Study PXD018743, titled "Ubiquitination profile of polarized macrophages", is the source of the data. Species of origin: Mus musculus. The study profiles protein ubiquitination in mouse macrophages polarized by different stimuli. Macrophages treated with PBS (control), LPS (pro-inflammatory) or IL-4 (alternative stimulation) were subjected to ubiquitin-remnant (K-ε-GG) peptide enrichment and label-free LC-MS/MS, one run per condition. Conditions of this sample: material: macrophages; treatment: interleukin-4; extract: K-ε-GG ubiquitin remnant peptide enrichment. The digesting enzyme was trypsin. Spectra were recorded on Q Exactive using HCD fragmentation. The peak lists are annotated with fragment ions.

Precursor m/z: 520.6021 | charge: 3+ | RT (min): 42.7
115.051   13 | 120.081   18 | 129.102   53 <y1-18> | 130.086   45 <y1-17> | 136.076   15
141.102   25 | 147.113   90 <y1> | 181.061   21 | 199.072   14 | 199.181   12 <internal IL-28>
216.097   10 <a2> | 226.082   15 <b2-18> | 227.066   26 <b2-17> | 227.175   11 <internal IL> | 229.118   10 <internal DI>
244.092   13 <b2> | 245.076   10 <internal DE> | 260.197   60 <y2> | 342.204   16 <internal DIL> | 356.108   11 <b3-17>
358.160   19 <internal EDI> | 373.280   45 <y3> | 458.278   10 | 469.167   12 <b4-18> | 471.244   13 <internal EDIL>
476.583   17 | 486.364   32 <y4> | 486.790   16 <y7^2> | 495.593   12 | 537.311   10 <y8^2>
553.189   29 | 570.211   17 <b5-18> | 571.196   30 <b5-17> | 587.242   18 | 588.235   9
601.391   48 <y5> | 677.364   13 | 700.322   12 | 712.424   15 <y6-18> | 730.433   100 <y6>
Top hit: QDENTK[GG]EDILLK, probability 0.99
Modifications: a diglycine remnant of ubiquitin on K6; Monoisotopic mass: 1558.7839 Da; Share of listed intensity explained: 77%; Bonds covered: 9 of 11; Taxon: Mus musculus; Measured neutral mass: 1558.784 Da